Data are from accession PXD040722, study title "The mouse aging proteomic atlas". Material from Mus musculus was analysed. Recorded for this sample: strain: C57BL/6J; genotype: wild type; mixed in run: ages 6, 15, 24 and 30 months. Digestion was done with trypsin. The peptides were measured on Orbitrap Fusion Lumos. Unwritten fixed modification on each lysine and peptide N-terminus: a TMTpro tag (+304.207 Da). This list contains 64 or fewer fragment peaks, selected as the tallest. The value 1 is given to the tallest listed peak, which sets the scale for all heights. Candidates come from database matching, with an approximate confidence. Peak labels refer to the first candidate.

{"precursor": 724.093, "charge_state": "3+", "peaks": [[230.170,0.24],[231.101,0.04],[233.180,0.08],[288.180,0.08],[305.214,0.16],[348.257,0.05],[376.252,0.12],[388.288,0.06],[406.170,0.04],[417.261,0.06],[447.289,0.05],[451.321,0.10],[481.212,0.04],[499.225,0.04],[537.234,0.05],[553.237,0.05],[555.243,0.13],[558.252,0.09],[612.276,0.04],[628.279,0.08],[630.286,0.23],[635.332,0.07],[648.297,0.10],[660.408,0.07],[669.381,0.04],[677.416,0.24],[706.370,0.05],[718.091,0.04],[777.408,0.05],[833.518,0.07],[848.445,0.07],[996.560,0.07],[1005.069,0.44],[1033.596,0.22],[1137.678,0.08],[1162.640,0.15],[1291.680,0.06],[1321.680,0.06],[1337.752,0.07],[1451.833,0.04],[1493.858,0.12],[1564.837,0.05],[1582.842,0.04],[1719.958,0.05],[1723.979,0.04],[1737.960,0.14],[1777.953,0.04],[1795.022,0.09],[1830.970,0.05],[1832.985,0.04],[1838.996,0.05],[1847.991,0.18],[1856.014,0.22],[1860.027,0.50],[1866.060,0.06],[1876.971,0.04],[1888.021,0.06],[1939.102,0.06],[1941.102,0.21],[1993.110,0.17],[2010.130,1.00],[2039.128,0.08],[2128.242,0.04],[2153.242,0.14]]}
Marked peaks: 305.21 (tag ion); 348.26 (a1); 376.25 (b1); 417.26 (y4²⁺); 447.29 (b2); 451.32 (y1); 669.38 (b7²⁺); 677.42 (y3); 718.09 (precursor-H2O³⁺); 833.52 (y4); 1033.60 (y6); 1137.68 (b5); 1162.64 (y7); 1291.68 (y8); 1337.75 (b7); 1493.86 (b8); 1719.96 (b10); 1723.98 (y9); 1795.02 (y10)
Peptide call: AAKEEAERPEK (very high, 99%)
Modified residues: only the fixed ones | Explained intensity: 25% | Backbone bonds with an ion: 8 of 10 | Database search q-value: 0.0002 | Protein: Glucosidase 2 subunit beta (Prkcsh, O08795) | Taxon: Mus musculus | Measured neutral mass: 2169.257 Da